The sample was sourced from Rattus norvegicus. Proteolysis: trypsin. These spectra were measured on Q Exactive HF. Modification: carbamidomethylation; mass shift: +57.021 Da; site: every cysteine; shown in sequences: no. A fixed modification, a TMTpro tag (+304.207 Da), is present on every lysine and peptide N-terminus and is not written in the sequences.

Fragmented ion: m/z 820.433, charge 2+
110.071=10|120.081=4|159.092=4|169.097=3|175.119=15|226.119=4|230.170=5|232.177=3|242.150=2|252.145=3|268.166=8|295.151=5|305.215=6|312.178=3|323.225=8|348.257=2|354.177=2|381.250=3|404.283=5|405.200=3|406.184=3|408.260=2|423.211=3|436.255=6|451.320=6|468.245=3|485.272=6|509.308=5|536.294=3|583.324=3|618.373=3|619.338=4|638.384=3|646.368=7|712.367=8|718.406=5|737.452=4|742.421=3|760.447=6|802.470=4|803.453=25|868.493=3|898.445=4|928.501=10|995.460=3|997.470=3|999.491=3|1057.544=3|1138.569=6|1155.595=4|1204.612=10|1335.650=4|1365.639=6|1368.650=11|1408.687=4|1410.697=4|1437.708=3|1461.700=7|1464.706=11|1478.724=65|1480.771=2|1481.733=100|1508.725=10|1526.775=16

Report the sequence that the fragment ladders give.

Precursor m/z 820.433 at 2+ works out to 1638.851 Da neutral mass.

With water plus a proton (19.018) as the starting point, the y ladder from the C-terminus reads:
y(n) 485.272: +466.254 = an unresolved gap
y(n) 742.421: +257.149 = possibly R + T (order not shown)
y(n) 928.501: +186.080 = W
y(n) 1057.544: +129.043 = E
y(n) 1204.612: +147.068 = F
Step from the last y ion to MH+: 435.25 = M with the terminal +304.21

b series read N-terminus first; origin at a proton (1.007):
b1 436.255: +435.248 = M with the terminal +304.21
b2 583.324: +147.069 = F
b3 712.367: +129.043 = E
b4 898.445: +186.078 = W
b5 999.491: +101.046 = T
b6 1155.595: +156.104 = R
The gap from the last b ion to the whole peptide (MH+, less water) is 466.25, which corresponds to an unresolved gap

What the steps support is MFEWTR<gap 466.254>; they leave the rest open.

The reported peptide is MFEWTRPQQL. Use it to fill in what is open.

The gap of 466.254 is PQQL, calculated 466.254.
The whole peptide comes to 1638.851 Da, against 1638.851 measured.

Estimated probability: 0.99
What each peak is: 1204.61 = y9, 928.50 = y7, 712.37 = b3, 305.22 = whole tag, 436.26 = b1, 1138.57 = b6-NH3, 485.27 = y4, 1155.60 = b6, 120.08 = imm F, 898.45 = b4, 159.09 = imm W, 1057.54 = y8, 742.42 = y6, 999.49 = b5, 468.25 = y4-NH3, 583.32 = b2, 408.26 = a1, 242.15 = y2-H2O